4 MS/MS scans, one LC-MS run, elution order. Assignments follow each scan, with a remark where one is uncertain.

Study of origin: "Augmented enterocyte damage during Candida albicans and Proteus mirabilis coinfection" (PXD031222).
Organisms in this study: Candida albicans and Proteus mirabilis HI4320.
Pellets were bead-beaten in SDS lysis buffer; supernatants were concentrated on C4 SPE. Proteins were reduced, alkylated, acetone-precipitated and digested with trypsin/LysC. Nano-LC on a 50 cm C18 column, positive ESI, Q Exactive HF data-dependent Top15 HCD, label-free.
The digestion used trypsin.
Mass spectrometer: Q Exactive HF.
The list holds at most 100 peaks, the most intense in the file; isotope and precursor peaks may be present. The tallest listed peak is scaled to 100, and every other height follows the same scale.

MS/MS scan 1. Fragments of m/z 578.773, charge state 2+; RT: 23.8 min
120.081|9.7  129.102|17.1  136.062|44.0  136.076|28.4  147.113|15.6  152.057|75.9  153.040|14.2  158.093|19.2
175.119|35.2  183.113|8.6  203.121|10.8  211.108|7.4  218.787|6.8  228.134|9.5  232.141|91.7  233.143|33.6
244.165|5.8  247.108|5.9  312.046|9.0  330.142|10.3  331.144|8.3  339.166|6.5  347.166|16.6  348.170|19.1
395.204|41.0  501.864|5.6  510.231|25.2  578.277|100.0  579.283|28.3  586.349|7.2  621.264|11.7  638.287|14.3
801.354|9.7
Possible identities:
- LNQYQN(deam)GYR	99%
Calculated monoisotopic mass: 1155.5309 Da
From protein: HlyD-family secretion protein (PMI0618, B4ESV8)
Taxon: Proteus mirabilis
Peak assignments:
mz,ion
175.12,y1
395.20,y3
510.23,y4
638.29,y5
801.35,y6
228.13,b2
158.09,y1-NH3
247.11,y4-NH3^2
621.26,y5-NH3
211.11,b2-NH3
339.17,b3-NH3
136.08,imm. Y

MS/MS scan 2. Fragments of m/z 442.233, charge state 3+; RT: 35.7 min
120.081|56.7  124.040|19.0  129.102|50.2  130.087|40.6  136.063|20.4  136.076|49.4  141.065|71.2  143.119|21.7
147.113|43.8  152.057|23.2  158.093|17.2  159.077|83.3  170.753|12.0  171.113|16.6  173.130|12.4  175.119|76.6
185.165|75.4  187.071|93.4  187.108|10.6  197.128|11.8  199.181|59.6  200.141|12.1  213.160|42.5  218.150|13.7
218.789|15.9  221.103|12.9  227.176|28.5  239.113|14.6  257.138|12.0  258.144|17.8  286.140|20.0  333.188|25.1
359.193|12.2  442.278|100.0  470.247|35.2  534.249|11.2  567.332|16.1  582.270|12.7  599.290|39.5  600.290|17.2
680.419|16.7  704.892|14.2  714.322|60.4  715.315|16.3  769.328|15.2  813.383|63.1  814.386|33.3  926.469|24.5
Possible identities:
- GEVIIVDEHTGR	99%
Calculated monoisotopic mass: 1323.6783 Da
From protein: Protein translocase subunit SecA (secA, B4F102)
Taxon: Proteus mirabilis
Peak assignments:
mz,ion
175.12,y1
333.19,y3
470.25,y4
599.29,y5
714.32,y6
813.38,y7
926.47,y8
187.07,b2
286.14,b3
158.09,y1-NH3
159.08,a2
258.14,a3
185.17,internal VI-CO
199.18,internal II-CO
213.16,internal VI
221.10,internal HT-H2O
227.18,internal II
239.11,internal HT
600.29,y5 isotope
814.39,y7 isotope

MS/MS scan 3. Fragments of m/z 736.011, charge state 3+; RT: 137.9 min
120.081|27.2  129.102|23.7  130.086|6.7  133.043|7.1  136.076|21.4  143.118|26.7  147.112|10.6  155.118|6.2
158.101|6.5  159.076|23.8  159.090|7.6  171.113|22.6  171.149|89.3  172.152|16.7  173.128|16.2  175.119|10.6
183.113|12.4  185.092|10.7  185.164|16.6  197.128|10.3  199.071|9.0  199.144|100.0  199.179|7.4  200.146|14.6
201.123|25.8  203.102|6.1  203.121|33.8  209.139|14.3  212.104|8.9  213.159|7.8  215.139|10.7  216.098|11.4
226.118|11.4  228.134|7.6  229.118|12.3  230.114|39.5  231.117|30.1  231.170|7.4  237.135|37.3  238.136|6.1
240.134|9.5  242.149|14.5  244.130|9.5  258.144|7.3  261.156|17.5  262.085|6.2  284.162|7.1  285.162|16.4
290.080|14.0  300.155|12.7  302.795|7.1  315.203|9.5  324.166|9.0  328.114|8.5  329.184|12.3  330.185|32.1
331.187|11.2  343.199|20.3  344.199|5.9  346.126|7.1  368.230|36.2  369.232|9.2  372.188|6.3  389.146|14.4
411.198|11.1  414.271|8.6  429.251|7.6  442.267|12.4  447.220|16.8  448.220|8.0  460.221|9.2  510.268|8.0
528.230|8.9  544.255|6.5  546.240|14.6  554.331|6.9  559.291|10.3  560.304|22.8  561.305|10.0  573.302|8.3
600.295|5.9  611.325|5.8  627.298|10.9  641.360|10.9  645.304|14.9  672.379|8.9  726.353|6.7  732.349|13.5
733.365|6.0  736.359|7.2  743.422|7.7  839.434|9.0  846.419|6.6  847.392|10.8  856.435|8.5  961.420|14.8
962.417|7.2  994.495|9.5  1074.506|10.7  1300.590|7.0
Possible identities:
- VTDTEVVC(cam)EVLNN(deam)GDLGENK	95%
Calculated monoisotopic mass: 2205.0107 Da
From protein: Pyruvate kinase (pykF, B4EWN5)
Taxon: Proteus mirabilis
Peak assignments:
mz,ion
147.11,y1
261.16,y2
447.22,y4
560.30,y5
732.35,y7
961.42,y9
1074.51,y10
201.12,b2
546.24,b5
645.30,b6
129.10,y1-H2O
130.09,y1-NH3
244.13,y2-NH3
372.19,y3-H2O
183.11,b2-H2O
528.23,b5-H2O
627.30,b6-H2O
173.13,a2
133.04,imm. C(cam)
448.22,y4 isotope
561.31,y5 isotope
962.42,y9 isotope

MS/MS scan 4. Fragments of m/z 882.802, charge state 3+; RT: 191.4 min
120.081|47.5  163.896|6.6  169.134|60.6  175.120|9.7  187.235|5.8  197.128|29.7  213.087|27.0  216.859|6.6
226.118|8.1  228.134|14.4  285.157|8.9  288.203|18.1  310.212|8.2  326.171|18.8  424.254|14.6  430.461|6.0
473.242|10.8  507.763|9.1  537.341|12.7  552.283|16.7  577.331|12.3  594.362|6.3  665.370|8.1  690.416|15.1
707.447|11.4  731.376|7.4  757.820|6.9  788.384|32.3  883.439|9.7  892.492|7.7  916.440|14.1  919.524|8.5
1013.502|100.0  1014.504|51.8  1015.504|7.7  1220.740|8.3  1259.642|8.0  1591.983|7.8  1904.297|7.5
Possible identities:
- C(pyrocam)LVPVLNLGLPDLFVPQGGQEEIR	35%
Peak assignments:
mz,ion
175.12,y1
288.20,y2
731.38,y6
788.38,y7
916.44,y8
1013.50,y9
1259.64,y11
552.28,b5
665.37,b6
892.49,b8
169.13,internal VP-CO
197.13,internal VP
213.09,internal PD
226.12,internal PQ
228.13,internal LN
285.16,internal NLG
310.21,internal LVP
326.17,internal LPD
424.25,internal PVLN
473.24,internal PDLF
537.34,internal PVLNL
594.36,internal PVLNLG
120.08,imm. F
1014.50,y9 isotope
1015.50,y9 2nd isotope